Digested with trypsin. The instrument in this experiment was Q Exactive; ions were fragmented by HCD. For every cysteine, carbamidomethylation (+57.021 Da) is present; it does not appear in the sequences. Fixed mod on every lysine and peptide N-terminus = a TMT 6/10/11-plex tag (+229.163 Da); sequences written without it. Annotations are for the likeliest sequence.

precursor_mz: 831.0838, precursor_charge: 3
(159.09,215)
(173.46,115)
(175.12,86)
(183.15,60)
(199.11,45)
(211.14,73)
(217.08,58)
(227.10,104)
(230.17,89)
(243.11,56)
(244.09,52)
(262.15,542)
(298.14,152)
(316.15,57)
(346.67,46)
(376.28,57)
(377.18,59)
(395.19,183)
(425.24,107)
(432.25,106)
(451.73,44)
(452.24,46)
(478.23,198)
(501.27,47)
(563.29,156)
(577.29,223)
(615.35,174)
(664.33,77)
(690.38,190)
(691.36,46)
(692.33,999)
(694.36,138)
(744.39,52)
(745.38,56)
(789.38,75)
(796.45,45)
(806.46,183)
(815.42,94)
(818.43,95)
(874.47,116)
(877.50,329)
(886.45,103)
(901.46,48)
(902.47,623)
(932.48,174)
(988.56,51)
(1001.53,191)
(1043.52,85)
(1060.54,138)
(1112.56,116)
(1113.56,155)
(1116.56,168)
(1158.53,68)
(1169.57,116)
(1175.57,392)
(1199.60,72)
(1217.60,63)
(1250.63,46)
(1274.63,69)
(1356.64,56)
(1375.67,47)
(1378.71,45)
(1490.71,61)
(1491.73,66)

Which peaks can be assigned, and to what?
{"692.33": "b4", "902.47": "b6", "262.15": "y2", "1175.57": "y10", "577.29": "y5", "478.23": "y4", "1001.53": "b7", "690.38": "y6", "932.48": "y8", "1116.56": "b8", "563.29": "b3", "298.14": "internal-VDT-H2O", "1060.54": "y9", "874.47": "a6", "425.24": "internal-PLVD", "432.25": "b2", "227.10": "internal-EP", "818.43": "y7", "230.17": "intact tag", "175.12": "y1", "1043.52": "y9-NH3", "664.33": "a4", "789.38": "b5", "211.14": "internal-PL", "1199.60": "b9-H2O", "1274.63": "y11", "1158.53": "y10-NH3", "1217.60": "b9", "1490.71": "y13", "183.15": "internal-PL-CO", "377.18": "y3", "217.08": "internal-DT", "316.15": "internal-VDT", "243.11": "internal-QN", "244.09": "internal-DQ", "1375.67": "y12", "199.11": "internal-EP-CO"}

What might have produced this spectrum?
AMMEPLVDTVDQNQIVTDSR
Confidence: very high
Alternative assignments: nothing close
Apparently also in the isolation window: FTSQLAWADAGPEAAEPEITR [z=3] - y5 615.35, y6 744.39, b5 806.46, y7 815.42, b6 877.50, y10 1112.56, y11 1169.57